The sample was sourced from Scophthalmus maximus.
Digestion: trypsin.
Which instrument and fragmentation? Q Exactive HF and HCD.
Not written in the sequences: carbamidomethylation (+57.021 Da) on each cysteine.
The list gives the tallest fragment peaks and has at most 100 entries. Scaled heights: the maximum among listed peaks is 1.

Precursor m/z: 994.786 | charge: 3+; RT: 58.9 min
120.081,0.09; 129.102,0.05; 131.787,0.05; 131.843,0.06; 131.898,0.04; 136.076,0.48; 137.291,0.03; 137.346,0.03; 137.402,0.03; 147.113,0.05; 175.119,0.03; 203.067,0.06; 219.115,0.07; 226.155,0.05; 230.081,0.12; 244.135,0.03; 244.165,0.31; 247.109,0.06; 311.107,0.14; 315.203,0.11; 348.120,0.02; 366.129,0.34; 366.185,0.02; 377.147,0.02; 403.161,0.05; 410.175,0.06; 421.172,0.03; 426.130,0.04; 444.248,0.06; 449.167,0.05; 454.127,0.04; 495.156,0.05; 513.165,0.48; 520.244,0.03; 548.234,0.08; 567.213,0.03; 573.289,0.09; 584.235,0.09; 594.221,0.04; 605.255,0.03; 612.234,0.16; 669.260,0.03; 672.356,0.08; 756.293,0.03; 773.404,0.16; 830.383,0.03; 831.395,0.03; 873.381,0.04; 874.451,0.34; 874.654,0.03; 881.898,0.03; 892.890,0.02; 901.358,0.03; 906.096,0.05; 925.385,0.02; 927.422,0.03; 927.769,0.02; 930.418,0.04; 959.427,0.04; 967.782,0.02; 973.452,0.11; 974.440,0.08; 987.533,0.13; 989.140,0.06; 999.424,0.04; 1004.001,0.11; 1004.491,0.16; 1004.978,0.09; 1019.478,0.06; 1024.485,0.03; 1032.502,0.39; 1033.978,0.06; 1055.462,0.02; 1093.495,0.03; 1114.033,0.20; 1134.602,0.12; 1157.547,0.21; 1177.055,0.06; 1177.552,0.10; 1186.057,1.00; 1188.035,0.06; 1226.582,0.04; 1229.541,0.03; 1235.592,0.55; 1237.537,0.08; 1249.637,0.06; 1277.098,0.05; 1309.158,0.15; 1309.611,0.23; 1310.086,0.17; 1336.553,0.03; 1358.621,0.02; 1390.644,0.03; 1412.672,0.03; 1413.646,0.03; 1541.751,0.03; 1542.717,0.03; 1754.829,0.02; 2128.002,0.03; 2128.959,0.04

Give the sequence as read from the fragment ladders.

The precursor is at m/z 994.786, its charge is 3+, and its neutral mass is 2981.336 Da.

Reading the y ions from the C-terminus, with water plus a proton (19.018) as the start:
y1 147.113: +128.095 = K
y2 244.165: +97.052 = P
y3 315.203: +71.038 = A
y4 444.248: +129.045 = E
y5 573.289: +129.041 = E
y6 672.356: +99.067 = V
y7 773.404: +101.048 = T
y8 874.451: +101.047 = T
y9 987.533: +113.082 = L/I
y10 1134.602: +147.069 = F
y11 1249.637: +115.035 = D
y13 1541.751: +292.114 = a gap that could be E + Y
Delta mass, final y ion to intact peptide (MH+): 1440.59 = a gap, left open

b ladder (N-terminus first), start = proton (1.007):
b2 203.067: +202.060 = a gap that could be A + M, or D + S
b3 366.129: +163.062 = Y
b4 513.165: +147.036 = M(+15.99)
b5 612.234: +99.069 = V
b6 669.260: +57.026 = G
b7 756.293: +87.033 = S

The complement of y 1541.751 lies 685.31 from b 756.293: a gap, left open

Putting the steps together: {202.060}YM(ox)VGS{685.31}{292.114}DFLTTVEEAPK. This is not a full sequence. L is written for L/I.

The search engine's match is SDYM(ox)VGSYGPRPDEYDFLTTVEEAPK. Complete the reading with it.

SD weighs 202.059, for the gap of 202.060.
YGPRPD weighs 685.318, for the gap of 685.31.
EY weighs 292.106, for the gap of 292.114.
Peptide mass: 2981.328 Da (calculated).

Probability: 99%
What each peak is: 120.081 -> immonium F; 129.102 -> y1-H2O; 136.076 -> immonium Y; 147.113 -> y1; 203.067 -> b2; 219.115 -> int. M(ox)V-CO; 226.155 -> y2-H2O; 244.165 -> y2; 247.109 -> int. M(ox)V; 311.107 -> int. YM(ox); 315.203 -> y3; 348.120 -> b3-H2O; 366.129 -> b3; 410.175 -> int. YM(ox)V; 426.130 -> int. DYM(ox); 444.248 -> y4; 449.167 -> b4-CH4SO; 495.156 -> b4-H2O; 513.165 -> b4; 548.234 -> b5-CH4SO; 573.289 -> y5; 584.235 -> a5; 594.221 -> b5-H2O; 605.255 -> b6-CH4SO; 612.234 -> b5; 669.260 -> b6; 672.356 -> y6; 756.293 -> b7; 773.404 -> y7; 874.451 -> y8; 973.452 -> precursor-CH4SO+++; 987.533 -> y9; 1032.502 -> y18++; 1114.033 -> y19++; 1134.602 -> y10; 1157.547 -> y20++; 1177.055 -> y21-H2O++; 1177.552 -> y21-NH3++; 1186.057 -> y21++; 1226.582 -> y22-H2O++; 1235.592 -> y22++; 1249.637 -> y11; 1390.644 -> y24++; 1541.751 -> y13